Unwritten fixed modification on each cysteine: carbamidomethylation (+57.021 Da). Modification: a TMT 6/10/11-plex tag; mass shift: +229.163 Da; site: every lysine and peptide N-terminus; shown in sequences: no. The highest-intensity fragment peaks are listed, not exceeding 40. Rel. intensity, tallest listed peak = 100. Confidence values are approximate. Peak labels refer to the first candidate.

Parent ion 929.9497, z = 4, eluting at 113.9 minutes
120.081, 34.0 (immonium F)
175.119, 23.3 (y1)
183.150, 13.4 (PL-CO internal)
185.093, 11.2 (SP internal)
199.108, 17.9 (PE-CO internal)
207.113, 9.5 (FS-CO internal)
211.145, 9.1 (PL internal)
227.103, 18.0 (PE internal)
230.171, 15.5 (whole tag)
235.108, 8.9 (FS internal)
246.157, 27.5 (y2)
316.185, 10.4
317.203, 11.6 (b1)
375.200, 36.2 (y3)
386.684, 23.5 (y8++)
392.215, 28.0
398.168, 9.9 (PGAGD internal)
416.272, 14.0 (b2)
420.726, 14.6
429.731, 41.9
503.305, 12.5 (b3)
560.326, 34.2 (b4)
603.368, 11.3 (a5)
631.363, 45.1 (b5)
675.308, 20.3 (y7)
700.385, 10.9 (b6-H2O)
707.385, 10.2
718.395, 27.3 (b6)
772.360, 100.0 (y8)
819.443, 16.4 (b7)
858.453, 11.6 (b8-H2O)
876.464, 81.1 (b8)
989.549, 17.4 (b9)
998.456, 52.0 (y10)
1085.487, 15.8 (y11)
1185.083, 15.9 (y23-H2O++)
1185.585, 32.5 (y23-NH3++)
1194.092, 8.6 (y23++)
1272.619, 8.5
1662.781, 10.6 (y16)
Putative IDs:
- SVSGASTGLSSS[+79.9663]PLSSPRSPVFSFSPEPGAGDEAR (unlikely)
- SVSGASTGLSSSPLSSPRS[+79.9663]PVFSFSPEPGAGDEAR (unlikely)
- SVSGASTGLSSSPLSS[+79.9663]PRSPVFSFSPEPGAGDEAR (unlikely)
- SVSGASTGLS[+79.9663]SSPLSSPRSPVFSFSPEPGAGDEAR (unlikely)
The peaks do not settle the modification site.
Source protein: Serine/threonine-protein kinase BRSK1 (Brsk1, Q5RJI5) | Residues: 432-466 | Taxon: Mus musculus

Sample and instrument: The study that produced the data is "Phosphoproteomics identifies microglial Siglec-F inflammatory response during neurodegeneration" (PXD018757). The analysed material came from Mus musculus. Experimental condition: method: TMT labelled, phosphopeptide enrichment, LC-MS/MS. Protease for the digest: trypsin. The experiment used HCD for fragmentation.